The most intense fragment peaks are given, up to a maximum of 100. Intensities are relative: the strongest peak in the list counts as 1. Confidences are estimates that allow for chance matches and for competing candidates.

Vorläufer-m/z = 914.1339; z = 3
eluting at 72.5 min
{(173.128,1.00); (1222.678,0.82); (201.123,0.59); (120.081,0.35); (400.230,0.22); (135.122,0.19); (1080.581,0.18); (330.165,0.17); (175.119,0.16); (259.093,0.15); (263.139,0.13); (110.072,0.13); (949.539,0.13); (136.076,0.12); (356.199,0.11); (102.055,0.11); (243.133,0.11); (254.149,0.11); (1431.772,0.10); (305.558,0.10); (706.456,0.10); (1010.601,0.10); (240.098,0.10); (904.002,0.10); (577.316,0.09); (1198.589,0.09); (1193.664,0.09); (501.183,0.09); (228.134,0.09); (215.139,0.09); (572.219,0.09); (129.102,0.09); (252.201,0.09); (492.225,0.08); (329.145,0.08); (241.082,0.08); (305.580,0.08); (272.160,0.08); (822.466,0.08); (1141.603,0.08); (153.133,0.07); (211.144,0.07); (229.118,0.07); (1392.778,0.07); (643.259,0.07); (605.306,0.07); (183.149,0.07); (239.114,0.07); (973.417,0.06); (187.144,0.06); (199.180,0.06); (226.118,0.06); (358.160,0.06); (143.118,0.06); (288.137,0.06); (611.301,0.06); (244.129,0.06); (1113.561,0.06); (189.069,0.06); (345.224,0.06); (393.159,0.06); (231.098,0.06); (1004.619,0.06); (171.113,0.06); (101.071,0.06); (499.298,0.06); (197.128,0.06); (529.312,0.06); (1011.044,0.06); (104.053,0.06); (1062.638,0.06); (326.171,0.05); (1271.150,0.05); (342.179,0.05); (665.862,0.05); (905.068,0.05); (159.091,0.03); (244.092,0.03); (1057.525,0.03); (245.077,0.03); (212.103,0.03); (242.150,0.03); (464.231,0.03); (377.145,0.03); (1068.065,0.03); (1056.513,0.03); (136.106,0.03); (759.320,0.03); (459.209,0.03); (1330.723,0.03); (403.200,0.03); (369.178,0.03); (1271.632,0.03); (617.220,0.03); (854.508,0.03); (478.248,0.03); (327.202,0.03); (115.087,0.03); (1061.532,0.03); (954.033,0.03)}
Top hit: SLEEFNDVYLVTHLMGADLNNIVK[Label:13C(6)]
Est. probability: 0.99
PTMs: a heavy SILAC label on K24 | Calculated mass: 2739.3885 Da | Bond coverage: 16 of 23 | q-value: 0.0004 | From protein: Mitogen-activated protein kinase 14 (Mapk14, P47811) | Organism: Mus musculus | Precursor neutral mass: 2739.380 Da | Order taken from the database: S1-L2, D7-V8, L10-V11, G16-D18, L19-N21
Interpreted peaks: y1 (153.13) | y2 (252.20) | y3²⁺ (183.15) | y6 (706.46) | y9 (949.54) | y10 (1080.58) | y11 (1193.66) | y12 (1330.72) | y12²⁺ (665.86) | y13 (1431.77) | y15²⁺ (822.47) | y16²⁺ (904.00) | y18²⁺ (1011.04) | y19²⁺ (1068.07) | y20²⁺ (1141.60) | b2 (201.12) | b3 (330.17) | b4 (459.21) | y1-H2O (135.12) | y1-NH3 (136.11) | a2 (173.13) | GAD internal (244.09) | NIV internal (327.20) | NDV internal (329.15) | LNN internal (342.18) | FND internal (377.15) | E immonium (102.06) | M immonium (104.05) | H immonium (110.07) | F immonium (120.08) | Y immonium (136.08)

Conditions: Source organism: Mus musculus. Recorded for this sample: treatment: pulsed SILAC heavy lysine diet. Digestion protease: trypsin. The fragmentation method was HCD.